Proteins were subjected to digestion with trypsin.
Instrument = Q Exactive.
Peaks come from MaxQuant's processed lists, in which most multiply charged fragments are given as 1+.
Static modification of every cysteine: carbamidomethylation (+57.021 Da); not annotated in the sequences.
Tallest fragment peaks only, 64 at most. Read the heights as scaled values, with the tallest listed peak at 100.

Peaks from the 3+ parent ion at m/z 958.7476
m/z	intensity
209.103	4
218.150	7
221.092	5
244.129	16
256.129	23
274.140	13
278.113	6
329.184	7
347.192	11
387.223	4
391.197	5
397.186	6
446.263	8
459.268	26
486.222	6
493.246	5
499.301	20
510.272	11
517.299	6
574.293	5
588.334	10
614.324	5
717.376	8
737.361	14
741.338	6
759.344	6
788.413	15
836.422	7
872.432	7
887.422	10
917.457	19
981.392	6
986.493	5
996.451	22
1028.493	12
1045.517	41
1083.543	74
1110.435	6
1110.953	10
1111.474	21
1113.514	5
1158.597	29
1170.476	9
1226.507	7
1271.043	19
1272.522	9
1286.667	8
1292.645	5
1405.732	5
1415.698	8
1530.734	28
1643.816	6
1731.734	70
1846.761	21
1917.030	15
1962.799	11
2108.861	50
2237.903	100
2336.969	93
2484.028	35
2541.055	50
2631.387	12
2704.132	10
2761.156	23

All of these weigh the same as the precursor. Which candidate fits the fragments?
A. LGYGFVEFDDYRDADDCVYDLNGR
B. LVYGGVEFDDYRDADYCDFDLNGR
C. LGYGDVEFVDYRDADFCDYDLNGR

A, which is LGYGFVEFDDYRDADDCVYDLNGR.

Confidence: very high
Assigned peaks: 459.268 is y4, 574.293 is y5, 737.361 is y6, 836.422 is y7, 996.451 is y8, 1111.474 is y9, 1226.507 is y10, 1731.734 is y14, 1846.761 is y15, 981.392 is y16²⁺, 2108.861 is y17, 2237.903 is y18, 2336.969 is y19, 2484.028 is y20, 2541.055 is y21, 1271.043 is y21²⁺, 2704.132 is y22, 2761.156 is y23, 391.197 is b4, 1110.435 is y18-H2O²⁺, 1110.953 is y18-NH3²⁺, 221.092 is internal GY, 278.113 is internal GYG